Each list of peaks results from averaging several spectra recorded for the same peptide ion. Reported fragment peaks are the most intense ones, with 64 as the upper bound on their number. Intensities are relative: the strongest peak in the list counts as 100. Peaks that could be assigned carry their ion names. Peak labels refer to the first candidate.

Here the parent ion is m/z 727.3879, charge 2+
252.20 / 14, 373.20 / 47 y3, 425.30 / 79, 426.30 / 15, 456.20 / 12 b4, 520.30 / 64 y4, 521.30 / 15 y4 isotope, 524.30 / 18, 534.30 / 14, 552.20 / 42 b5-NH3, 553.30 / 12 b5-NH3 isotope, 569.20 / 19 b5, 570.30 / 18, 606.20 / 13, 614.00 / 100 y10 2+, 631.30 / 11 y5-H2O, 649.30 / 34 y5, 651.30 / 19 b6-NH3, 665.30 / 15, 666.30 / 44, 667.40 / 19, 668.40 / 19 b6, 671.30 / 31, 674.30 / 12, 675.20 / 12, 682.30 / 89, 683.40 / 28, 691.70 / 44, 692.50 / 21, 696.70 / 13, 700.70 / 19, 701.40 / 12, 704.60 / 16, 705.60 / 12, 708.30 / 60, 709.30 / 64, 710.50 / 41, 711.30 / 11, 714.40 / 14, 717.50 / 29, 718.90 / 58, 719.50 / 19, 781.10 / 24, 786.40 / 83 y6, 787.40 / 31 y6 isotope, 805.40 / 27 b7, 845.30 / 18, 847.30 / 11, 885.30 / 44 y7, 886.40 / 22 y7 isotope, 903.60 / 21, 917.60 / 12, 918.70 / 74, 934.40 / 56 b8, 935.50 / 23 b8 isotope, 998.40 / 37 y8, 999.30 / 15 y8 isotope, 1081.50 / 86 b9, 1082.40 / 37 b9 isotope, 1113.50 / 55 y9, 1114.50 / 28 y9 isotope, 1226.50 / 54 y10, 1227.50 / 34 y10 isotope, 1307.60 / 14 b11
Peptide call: NILDLVHEFPEK (99%)
Modifications: none | Molecular formula: C67H104N16O20 | Explained intensity: 51% | Residues the ladder does not order: N1-I2, P10-E11

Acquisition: Derived from Rattus norvegicus. The method of fragmentation was CID. MS2 resolution: low (0.5 m/z tolerance).